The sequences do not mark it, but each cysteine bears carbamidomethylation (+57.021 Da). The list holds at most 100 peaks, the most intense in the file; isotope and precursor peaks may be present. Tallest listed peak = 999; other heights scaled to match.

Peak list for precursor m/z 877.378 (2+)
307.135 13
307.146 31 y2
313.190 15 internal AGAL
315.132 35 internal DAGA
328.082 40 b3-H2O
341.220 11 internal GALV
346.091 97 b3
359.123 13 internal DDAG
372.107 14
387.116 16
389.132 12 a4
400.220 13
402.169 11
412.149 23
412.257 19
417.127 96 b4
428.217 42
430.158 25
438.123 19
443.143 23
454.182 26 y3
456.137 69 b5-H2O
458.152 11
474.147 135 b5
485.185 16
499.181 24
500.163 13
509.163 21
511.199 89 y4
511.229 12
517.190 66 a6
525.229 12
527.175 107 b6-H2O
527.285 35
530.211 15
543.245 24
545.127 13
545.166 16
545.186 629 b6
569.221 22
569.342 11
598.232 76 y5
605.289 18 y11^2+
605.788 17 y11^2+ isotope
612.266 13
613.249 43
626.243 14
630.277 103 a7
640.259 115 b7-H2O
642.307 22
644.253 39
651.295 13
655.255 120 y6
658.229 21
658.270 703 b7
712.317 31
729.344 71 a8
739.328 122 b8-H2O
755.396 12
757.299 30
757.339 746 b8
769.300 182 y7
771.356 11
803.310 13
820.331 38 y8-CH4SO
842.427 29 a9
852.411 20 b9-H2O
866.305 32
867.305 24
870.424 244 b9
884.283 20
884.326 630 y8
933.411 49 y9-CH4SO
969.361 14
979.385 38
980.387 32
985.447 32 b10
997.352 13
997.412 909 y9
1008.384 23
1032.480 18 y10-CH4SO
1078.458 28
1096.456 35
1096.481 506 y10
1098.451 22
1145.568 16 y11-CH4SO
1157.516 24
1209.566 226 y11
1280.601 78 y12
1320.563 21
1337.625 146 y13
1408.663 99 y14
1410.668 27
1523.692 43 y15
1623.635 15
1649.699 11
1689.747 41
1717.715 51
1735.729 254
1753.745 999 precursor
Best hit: DDDAGALVIDNGSGM(+15.99)CK, 0.99
Modifications: oxidation on M15
Explained intensity: 84%
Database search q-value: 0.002
Neutral mass: 1752.741 Da
Termini: one end was not made by the enzyme

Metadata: Proteins were proteolysed with trypsin. The mass spectrometer was timsTOF Pro.